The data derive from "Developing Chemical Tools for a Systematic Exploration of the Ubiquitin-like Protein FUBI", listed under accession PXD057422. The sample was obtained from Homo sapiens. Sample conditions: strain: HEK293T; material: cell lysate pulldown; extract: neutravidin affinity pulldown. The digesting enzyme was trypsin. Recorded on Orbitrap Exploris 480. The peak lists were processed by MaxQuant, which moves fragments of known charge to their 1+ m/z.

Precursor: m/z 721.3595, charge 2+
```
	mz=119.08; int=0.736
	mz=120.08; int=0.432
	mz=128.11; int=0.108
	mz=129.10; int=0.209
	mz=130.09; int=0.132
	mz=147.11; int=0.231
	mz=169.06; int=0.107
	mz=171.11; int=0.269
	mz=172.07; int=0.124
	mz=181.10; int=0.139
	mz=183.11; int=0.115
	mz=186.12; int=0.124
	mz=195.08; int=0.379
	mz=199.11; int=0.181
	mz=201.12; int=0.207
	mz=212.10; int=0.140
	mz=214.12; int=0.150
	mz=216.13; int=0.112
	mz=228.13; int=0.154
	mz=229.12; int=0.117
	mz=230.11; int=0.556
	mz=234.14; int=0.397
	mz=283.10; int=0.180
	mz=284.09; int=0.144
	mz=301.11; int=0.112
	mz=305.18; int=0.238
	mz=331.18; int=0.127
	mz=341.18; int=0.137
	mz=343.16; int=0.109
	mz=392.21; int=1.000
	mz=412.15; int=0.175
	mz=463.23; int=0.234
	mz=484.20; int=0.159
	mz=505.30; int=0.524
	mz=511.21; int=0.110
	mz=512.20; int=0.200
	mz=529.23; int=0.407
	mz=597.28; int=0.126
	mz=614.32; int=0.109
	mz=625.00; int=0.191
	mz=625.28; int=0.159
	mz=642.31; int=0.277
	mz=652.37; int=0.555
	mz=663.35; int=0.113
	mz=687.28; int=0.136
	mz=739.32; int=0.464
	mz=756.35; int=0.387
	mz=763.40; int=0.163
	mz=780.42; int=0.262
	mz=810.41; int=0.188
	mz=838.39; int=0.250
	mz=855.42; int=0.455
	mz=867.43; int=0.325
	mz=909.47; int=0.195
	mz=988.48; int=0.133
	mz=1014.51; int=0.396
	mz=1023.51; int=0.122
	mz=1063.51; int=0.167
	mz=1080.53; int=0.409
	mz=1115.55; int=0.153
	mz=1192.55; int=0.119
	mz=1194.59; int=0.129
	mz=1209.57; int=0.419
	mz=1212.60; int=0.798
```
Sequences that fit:
1. TQPTFGFTVNW(ox)K (likely)
Labelled peaks:
147.11 → y1
463.23 → y3
663.35 → y5
810.41 → y6
867.43 → y7
1014.51 → y8
1115.55 → y9
1212.60 → y10
230.11 → b2
129.10 → y1-H2O
130.09 → y1-NH3
331.18 → y2-H2O
1194.59 → y10-H2O
212.10 → b2-H2O
120.08 → immonium F